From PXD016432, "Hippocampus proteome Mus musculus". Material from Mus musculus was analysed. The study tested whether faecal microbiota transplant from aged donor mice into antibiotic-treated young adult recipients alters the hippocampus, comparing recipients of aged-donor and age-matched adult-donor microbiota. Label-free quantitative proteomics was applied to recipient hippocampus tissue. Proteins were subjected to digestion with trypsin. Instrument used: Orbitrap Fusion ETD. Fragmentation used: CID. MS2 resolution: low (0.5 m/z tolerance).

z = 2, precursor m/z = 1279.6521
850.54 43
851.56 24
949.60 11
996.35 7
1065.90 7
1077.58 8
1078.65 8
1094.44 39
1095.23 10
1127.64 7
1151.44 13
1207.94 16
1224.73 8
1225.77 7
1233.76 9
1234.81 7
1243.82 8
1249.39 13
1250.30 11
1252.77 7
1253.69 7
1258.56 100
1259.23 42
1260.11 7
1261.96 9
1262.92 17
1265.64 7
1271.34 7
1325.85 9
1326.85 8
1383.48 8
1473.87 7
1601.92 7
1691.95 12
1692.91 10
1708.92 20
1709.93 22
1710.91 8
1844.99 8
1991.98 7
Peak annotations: 850.54 = y8 | 949.60 = y9 +V | 1077.58 = y10 +K | 1224.73 = y11 +F | 1325.85 = y12 +T | 996.35 = y17++ | 1094.44 = y19++ +PV | 1151.44 = y20++ +N | 1207.94 = y21++ +L | 1233.76 = b10 | 1708.92 = b14 | 1691.95 = b14-NH3 | 851.56 = y8 isotope | 1225.77 = y11 isotope | 1234.81 = b10 isotope | 1326.85 = y12 isotope | 1692.91 = b14-NH3 isotope | 1709.93 = b14 isotope
Call: [Carbamyl]-TLNPVFNEQFTFKVPYSELGGK (speculative)